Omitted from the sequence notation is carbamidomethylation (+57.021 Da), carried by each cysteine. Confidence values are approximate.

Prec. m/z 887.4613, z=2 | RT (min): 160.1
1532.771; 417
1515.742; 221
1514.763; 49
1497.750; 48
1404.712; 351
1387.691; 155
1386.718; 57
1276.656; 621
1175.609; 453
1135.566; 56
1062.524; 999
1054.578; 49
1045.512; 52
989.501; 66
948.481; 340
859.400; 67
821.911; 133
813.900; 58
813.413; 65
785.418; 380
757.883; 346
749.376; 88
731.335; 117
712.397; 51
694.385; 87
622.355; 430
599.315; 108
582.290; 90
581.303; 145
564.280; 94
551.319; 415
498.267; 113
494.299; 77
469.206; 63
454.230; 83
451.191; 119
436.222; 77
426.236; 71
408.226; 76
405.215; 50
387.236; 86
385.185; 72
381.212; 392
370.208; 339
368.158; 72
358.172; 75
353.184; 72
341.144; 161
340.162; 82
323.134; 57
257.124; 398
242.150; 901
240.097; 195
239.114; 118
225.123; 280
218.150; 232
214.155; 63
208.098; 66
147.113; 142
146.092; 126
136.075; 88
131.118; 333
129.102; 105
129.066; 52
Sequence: IQQQTINYYAGLYAK
Chance of being right: 99%
Measured neutral mass: 1772.908 Da
Interpreted peaks: 1062.524 -> y(9), 242.150 -> b(2), 1276.656 -> y(11), 1175.609 -> y(10), 622.355 -> y(6), 1532.771 -> y(13), 551.319 -> y(5), 257.124 -> internal-QQ, 381.212 -> y(3), 785.418 -> y(7), 1404.712 -> y(12), 757.883 -> y(13)-H2O++, 948.481 -> y(8), 370.208 -> b(3), 225.123 -> b(2)-NH3, 218.150 -> y(2), 1515.742 -> y(13)-NH3, 1387.691 -> y(12)-NH3, 581.303 -> b(5)-H2O, 147.113 -> y(1), 821.911 -> y(14)-H2O++, 498.267 -> b(4), 599.315 -> b(5), 129.102 -> y(1)-H2O, 582.290 -> b(5)-NH3, 136.075 -> imm(Y), 694.385 -> b(6)-H2O, 340.162 -> internal-QQT-H2O, 494.299 -> y(4), 358.172 -> internal-QQT, 353.184 -> b(3)-NH3, 385.185 -> internal-QQQ, 989.501 -> b(8), 214.155 -> a(2), 129.066 -> internal-AG, 712.397 -> b(6), 405.215 -> internal-YAGL, 1514.763 -> y(13)-H2O

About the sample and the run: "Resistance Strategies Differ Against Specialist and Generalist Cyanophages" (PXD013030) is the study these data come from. Sample conditions: organism: Synechococcus; treatment: cyanophage infection. The digestion used trypsin. Instrument and fragmentation method: Q Exactive, HCD.